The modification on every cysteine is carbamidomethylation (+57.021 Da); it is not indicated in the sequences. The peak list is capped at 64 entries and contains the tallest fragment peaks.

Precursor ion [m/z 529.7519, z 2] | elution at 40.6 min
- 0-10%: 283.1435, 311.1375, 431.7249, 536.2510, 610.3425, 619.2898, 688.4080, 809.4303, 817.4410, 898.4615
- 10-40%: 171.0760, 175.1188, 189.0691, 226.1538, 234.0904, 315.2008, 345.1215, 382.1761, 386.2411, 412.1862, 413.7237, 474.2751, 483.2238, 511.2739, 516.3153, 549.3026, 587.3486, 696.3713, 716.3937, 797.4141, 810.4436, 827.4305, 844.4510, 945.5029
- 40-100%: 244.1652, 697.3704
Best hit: CTTFYAAPK (99%)
Share of listed intensity explained: 48% | Bonds covered: 7 of 8 | Taxon: Salmo salar | Order not shown by the fragments: P8-K9
Peak identities:
226.1538,y_2-H2O
234.0904,a_2
244.1652,y_2
315.2008,y_3
345.1215,b_3-H2O
382.1761,internal FYA
386.2411,y_4
412.1862,internal TFY
483.2238,internal TFYA
549.3026,y_5
696.3713,y_6
797.4141,y_7
898.4615,y_8
Further peaks fit a co-eluting peptide: ITQEAEVLR (2+, m/z 529.80): y_1 175.1188, y_4 516.3153, y_5 587.3486, y_6 716.3937, y_7 844.4510, y_8 945.5029

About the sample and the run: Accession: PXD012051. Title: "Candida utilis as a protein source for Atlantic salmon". The analysed material came from Salmo salar. The sample: material: blood plasma. The proteins underwent trypsin digestion. Acquisition instrument: Q Exactive.